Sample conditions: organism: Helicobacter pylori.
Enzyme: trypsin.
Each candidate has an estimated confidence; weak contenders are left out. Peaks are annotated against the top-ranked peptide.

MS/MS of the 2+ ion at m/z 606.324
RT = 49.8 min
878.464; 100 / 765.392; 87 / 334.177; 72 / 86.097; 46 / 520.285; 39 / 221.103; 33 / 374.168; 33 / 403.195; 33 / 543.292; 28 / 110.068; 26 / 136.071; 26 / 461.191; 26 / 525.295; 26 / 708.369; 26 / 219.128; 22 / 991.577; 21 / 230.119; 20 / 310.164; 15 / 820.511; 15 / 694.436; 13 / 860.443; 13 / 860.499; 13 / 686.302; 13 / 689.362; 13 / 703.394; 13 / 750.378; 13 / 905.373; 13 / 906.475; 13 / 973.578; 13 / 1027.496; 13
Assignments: 520.285 is y_4, 708.369 is y_6, 765.392 is y_7, 878.464 is y_8, 991.577 is y_9, 221.103 is b_2, 334.177 is b_3, 860.443 is y_8-18, 973.578 is y_9-18, 86.097 is imm L/I
Peptide call: GYLLGTSPFEK 99%
PTMs: none
Chemical formula: C57H86N12O17
Monoisotopic mass: 1210.6234 Da
Bond coverage: 5 of 10
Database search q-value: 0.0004
Observed mass: 1210.633 Da
Order not fixed by the main ion series: G1-Y2, T6-S7, P8-K11